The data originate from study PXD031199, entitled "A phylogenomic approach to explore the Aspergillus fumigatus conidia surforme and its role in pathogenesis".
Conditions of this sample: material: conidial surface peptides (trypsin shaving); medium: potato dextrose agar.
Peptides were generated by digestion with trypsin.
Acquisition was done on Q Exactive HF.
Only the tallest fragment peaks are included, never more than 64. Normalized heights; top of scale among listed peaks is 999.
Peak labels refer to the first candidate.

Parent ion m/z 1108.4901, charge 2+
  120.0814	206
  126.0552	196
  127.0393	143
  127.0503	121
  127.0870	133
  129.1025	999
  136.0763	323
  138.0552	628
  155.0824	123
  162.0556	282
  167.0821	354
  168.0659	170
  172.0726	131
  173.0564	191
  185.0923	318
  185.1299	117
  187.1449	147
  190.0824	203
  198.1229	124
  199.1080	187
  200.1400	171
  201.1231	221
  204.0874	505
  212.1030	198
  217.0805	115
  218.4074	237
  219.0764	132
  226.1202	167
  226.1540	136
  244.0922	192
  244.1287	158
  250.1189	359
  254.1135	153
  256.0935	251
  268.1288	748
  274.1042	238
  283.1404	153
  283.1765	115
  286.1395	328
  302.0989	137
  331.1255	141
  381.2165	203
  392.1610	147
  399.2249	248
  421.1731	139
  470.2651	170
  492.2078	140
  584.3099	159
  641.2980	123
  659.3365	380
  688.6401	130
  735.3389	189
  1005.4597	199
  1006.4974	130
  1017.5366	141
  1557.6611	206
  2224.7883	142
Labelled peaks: {"120.0814": "Imm-F", "127.0503": "b2-H2O", "136.0763": "Imm-Y", "172.0726": "y2-H2O", "173.0564": "y2-NH3", "190.0824": "y2", "244.0922": "y3-NH3", "256.0935": "b3-H2O", "268.1288": "TPS-H2O internal", "274.1042": "b3", "286.1395": "TPS internal", "331.1255": "DNT internal", "392.1610": "GYGN internal", "399.2249": "PSTL internal", "421.1731": "b4", "470.2651": "PSTLA internal", "492.2078": "b5", "584.3099": "PSTLAN internal", "659.3365": "y7", "735.3389": "b7", "1557.6611": "b15"}
Proposed sequence: GSEFAKDNTGYGNDTPSTLANG
Certainty: fairly confident
Mods: none
Chemical formula: C92H138N26O38
Theoretical neutral mass: 2214.9665 Da
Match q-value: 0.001
Neutral mass: 2214.966 Da
Termini: one end was not made by the enzyme
Order taken from the database: G1-E3, K6-D7, N8-T15, P16-A20, N21-G22